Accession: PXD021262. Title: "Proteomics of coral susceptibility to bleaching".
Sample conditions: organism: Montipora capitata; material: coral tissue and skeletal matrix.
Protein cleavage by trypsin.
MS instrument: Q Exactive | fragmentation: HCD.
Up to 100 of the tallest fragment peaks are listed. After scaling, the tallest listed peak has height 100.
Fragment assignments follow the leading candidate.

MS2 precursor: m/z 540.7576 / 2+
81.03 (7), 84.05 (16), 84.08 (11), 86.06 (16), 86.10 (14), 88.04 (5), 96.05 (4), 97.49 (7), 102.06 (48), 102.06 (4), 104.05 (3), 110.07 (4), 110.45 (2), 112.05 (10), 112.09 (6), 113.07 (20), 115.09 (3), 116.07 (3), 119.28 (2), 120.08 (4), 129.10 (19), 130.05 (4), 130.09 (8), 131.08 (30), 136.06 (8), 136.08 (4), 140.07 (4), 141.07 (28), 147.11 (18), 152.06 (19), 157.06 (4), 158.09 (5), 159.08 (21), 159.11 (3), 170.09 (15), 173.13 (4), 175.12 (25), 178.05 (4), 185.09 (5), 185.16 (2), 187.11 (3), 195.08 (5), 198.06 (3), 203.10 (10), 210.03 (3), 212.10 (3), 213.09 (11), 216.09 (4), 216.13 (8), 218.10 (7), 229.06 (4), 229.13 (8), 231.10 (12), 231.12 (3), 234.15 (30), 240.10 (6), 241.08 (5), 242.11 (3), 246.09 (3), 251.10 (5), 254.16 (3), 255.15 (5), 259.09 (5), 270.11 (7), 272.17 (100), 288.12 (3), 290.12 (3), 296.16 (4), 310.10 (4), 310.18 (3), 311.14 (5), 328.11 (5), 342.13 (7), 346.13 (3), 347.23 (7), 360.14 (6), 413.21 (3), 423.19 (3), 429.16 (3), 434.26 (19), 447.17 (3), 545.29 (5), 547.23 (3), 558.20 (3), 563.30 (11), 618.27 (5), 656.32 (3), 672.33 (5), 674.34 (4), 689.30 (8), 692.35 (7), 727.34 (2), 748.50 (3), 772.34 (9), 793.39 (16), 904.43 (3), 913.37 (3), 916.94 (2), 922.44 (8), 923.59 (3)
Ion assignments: 102.06 is immonium E, 234.15 is y2+, 131.08 is a2+, 141.07 is b2-H2O+, 159.08 is b2+, 434.26 is y4+, 129.10 is y1-H2O+, 147.11 is y1+, 84.05 is immonium E-H2O, 793.39 is y7+, 86.10 is immonium L/I, 563.30 is y5+, 84.08 is immonium K-NH3, 922.44 is y8+, 216.13 is y2-H2O+, 130.09 is y1-NH3+, 347.23 is y3+, 270.11 is b3-H2O+, 342.13 is int(ETE-H2O), 692.35 is y6+, 360.14 is int(ETE), 328.11 is int(EES-H2O), 545.29 is y5-H2O+, 674.34 is y6-H2O+, 288.12 is b3+, 346.13 is int(EES), 447.17 is int(TEES), 904.43 is y8-H2O+
Likeliest peptide: GTETEESLSK
Reliability: firm, 99%
Modifications: none
Chemical formula: C43H73N11O21
Matched intensity: 43%